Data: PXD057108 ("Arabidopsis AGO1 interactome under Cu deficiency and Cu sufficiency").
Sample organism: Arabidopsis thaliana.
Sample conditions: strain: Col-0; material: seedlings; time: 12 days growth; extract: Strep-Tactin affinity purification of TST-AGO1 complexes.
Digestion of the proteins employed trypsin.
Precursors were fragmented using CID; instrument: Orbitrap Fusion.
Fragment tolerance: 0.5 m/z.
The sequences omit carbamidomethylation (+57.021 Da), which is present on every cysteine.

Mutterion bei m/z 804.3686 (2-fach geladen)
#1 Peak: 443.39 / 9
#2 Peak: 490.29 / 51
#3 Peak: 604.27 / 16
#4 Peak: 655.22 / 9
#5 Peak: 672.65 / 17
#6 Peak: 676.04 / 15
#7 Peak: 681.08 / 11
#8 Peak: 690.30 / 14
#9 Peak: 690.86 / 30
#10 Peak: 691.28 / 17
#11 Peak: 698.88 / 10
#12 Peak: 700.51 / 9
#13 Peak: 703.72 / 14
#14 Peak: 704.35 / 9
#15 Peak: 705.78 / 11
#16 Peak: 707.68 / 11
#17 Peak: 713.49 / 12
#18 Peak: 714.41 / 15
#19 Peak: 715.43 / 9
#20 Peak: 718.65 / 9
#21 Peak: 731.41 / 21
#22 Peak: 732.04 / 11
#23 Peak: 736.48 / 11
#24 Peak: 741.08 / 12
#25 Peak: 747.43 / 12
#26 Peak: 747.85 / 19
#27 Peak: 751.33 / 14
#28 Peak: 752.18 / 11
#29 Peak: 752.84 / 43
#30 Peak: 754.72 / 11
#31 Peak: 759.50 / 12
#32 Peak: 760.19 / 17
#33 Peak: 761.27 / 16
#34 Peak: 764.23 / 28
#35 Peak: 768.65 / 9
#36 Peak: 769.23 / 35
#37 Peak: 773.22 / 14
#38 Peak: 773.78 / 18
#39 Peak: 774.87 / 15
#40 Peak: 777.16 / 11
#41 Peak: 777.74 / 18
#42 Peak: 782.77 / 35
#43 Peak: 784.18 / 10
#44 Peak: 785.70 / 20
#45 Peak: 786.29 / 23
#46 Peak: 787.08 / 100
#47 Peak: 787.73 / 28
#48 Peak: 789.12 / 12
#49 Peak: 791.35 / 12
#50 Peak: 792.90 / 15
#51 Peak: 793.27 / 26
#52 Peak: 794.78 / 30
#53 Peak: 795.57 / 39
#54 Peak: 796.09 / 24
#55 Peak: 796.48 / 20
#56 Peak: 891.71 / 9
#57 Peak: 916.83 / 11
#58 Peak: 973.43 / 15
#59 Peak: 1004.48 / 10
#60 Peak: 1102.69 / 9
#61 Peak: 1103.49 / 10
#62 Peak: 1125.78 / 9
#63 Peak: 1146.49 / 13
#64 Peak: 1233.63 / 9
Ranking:
  GGEMMECVAAEAKPK [0.90]
Mods: only the fixed ones
Formula: C65H110N18O23S3
Cleavages seen: 6 of 14
Ions assigned:
#1 Peak: 443.39 / 9 = y4
#2 Peak: 490.29 / 51 = none
#3 Peak: 604.27 / 16 = none
#4 Peak: 655.22 / 9 = none
#5 Peak: 672.65 / 17 = none
#6 Peak: 676.04 / 15 = none
#7 Peak: 681.08 / 11 = none
#8 Peak: 690.30 / 14 = none
#9 Peak: 690.86 / 30 = none
#10 Peak: 691.28 / 17 = none
#11 Peak: 698.88 / 10 = none
#12 Peak: 700.51 / 9 = none
#13 Peak: 703.72 / 14 = none
#14 Peak: 704.35 / 9 = none
#15 Peak: 705.78 / 11 = none
#16 Peak: 707.68 / 11 = none
#17 Peak: 713.49 / 12 = none
#18 Peak: 714.41 / 15 = y7
#19 Peak: 715.43 / 9 = none
#20 Peak: 718.65 / 9 = none
#21 Peak: 731.41 / 21 = none
#22 Peak: 732.04 / 11 = none
#23 Peak: 736.48 / 11 = none
#24 Peak: 741.08 / 12 = none
#25 Peak: 747.43 / 12 = y13++
#26 Peak: 747.85 / 19 = none
#27 Peak: 751.33 / 14 = none
#28 Peak: 752.18 / 11 = none
#29 Peak: 752.84 / 43 = none
#30 Peak: 754.72 / 11 = none
#31 Peak: 759.50 / 12 = none
#32 Peak: 760.19 / 17 = none
#33 Peak: 761.27 / 16 = none
#34 Peak: 764.23 / 28 = none
#35 Peak: 768.65 / 9 = none
#36 Peak: 769.23 / 35 = none
#37 Peak: 773.22 / 14 = none
#38 Peak: 773.78 / 18 = none
#39 Peak: 774.87 / 15 = none
#40 Peak: 777.16 / 11 = b7-H2O
#41 Peak: 777.74 / 18 = none
#42 Peak: 782.77 / 35 = none
#43 Peak: 784.18 / 10 = none
#44 Peak: 785.70 / 20 = none
#45 Peak: 786.29 / 23 = none
#46 Peak: 787.08 / 100 = none
#47 Peak: 787.73 / 28 = none
#48 Peak: 789.12 / 12 = none
#49 Peak: 791.35 / 12 = none
#50 Peak: 792.90 / 15 = none
#51 Peak: 793.27 / 26 = none
#52 Peak: 794.78 / 30 = none
#53 Peak: 795.57 / 39 = prec-H2O++
#54 Peak: 796.09 / 24 = none
#55 Peak: 796.48 / 20 = none
#56 Peak: 891.71 / 9 = none
#57 Peak: 916.83 / 11 = none
#58 Peak: 973.43 / 15 = y9
#59 Peak: 1004.48 / 10 = none
#60 Peak: 1102.69 / 9 = y10
#61 Peak: 1103.49 / 10 = none
#62 Peak: 1125.78 / 9 = none
#63 Peak: 1146.49 / 13 = none
#64 Peak: 1233.63 / 9 = y11